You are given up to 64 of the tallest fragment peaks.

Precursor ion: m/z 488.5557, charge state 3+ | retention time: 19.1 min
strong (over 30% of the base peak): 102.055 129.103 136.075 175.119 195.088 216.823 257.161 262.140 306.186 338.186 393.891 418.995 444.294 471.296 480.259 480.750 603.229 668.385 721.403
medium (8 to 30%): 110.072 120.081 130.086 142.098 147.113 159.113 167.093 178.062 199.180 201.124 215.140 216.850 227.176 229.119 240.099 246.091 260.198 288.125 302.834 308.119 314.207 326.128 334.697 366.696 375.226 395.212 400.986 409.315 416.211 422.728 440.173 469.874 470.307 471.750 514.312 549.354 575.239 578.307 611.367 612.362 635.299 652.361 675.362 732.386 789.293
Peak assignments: y1 +K = 147.11, y5 = 578.31, y6 +P = 675.36, y6++ = 338.19, y7 +G = 732.39, y7++ = 366.70, y11++ = 635.30, b2 +GH = 195.09, b3 +M = 326.13, b4 +N = 440.17, b5 +Y = 603.23, b7 +EG = 789.29, y1-H2O = 129.10, y1-NH3 = 130.09, y5-CH4SO = 514.31, y6-CH4SO = 611.37, y6-CH4SO++ = 306.19, y7-CH4SO = 668.39, y7-CH4SO++ = 334.70, b3-H2O = 308.12, a2 = 167.09, a5 = 575.24, imm. E = 102.06, imm. H = 110.07, imm. Y = 136.08
First choice: GHMNYEGPGM[Oxidation]ARK
How sure: 0.99
Elemental formula: C60H94N20O19S2
Monoisotopic mass: 1462.6446 Da
Backbone bonds with an ion: 8 of 12
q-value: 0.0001
From protein: Serine/threonine-protein kinase WNK1 (Wnk1, P83741)
Residues: 2267-2279
Species: Mus musculus
Neutral mass: 1462.645 Da

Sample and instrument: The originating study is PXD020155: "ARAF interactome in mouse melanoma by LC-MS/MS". Biological source: Mus musculus. The sample: strain: NRAS-mutated mouse melanoma cells; material: cultured melanoma cells; medium: HAM F-12 with 10% fetal bovine serum; extract: anti-ARAF immunoprecipitation, on-bead tryptic digest. Protease: trypsin. Tandem mass spectra were obtained on Q Exactive HF-X by means of HCD fragmentation.